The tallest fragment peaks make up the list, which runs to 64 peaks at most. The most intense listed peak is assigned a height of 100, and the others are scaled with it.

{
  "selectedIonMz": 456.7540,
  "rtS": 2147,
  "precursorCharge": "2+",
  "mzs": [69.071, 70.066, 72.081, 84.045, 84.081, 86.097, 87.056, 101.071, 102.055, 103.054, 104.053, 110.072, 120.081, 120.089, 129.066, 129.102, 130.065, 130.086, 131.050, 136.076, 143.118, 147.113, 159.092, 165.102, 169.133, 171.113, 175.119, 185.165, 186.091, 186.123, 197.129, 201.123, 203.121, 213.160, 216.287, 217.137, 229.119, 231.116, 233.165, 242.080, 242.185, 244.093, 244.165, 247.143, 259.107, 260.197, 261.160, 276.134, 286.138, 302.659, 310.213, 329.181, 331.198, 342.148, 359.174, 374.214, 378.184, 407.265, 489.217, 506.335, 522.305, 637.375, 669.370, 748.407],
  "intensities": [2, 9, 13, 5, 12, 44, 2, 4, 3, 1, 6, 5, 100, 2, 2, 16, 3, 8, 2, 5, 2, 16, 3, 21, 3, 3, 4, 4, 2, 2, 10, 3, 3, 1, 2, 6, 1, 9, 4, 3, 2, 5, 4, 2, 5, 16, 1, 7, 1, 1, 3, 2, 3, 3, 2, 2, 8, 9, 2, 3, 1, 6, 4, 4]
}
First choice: FQMVFLK
Confidence: 99%
Mods: none; Calculated monoisotopic mass: 911.4939 Da; Precursor error: -0.5 ppm; Share of listed intensity explained: 70%; Residues the ladder does not order: F1-Q2
Assigned peaks:
imm V 72.08
imm Q-NH3 84.05
imm K-NH3 84.08
imm L/I 86.10
imm Q 101.07
imm M 104.05
imm F 120.08
y1-H2O 129.10
y1-NH3 130.09
y1 147.11
internal-MV-CO 203.12
internal-MV 231.12
internal-FL-CO 233.17
y2-H2O 242.19
internal-VF 247.14
b2-NH3 259.11
y2 260.20
internal-FL 261.16
b2 276.13
internal-QMV 359.17
internal-MVF 378.18
y3 407.27
b4-NH3 489.22
y4 506.34
y5 637.38
y6-NH3 748.41

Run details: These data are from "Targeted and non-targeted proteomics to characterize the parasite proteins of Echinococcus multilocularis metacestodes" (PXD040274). Origin (species): Echinococcus multilocularis. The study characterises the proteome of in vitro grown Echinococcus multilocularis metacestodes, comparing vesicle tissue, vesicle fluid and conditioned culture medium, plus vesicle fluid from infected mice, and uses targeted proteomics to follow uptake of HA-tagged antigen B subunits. Experimental condition: material: metacestode vesicle tissue; method: nanoLC C18, Q Exactive, data-dependent label-free. Proteins were cut into peptides with trypsin. Fragmentation method: HCD.